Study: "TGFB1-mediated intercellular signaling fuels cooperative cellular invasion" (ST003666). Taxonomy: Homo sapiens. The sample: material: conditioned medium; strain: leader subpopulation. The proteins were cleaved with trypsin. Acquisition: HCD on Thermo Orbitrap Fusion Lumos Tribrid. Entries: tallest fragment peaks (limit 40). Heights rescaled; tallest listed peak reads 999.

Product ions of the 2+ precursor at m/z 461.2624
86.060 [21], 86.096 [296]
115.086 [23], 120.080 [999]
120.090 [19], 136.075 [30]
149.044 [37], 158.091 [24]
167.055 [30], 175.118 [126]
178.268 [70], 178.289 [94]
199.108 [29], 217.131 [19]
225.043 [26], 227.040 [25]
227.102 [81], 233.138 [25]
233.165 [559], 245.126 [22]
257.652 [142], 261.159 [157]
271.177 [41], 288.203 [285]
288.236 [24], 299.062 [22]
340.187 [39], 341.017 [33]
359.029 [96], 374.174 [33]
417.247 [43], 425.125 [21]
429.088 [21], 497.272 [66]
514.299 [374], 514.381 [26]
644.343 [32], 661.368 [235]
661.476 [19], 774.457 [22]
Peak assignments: y1 +R at 175.118, y2 +L at 288.203, y3 +E at 417.247, y4 +P at 514.299, y4^2+ at 257.652, y5 +F at 661.368, y6 +L at 774.457, b2 +FL at 261.159, y1-17 at 158.091, y2-17 at 271.177, y4-17 at 497.272, y5-17 at 644.343, a2 at 233.165, int PE-28 at 199.108, int PE at 227.102, int PEL at 340.187, int FPE at 374.174, immonium L/I at 86.096, immonium F at 120.080
Proposed peptide: FLFPELR [near certain, 99%]
Formula: C46H68N10O10; Calculated mass: 920.5120 Da; Precursor mass error: -1.9 ppm; Explained intensity: 84%; Cleavages seen: 6 of 6; Taxon: Homo sapiens; Neutral mass: 920.510 Da; Peptide ends: one end was not made by the enzyme; Residues whose order the peaks leave open: none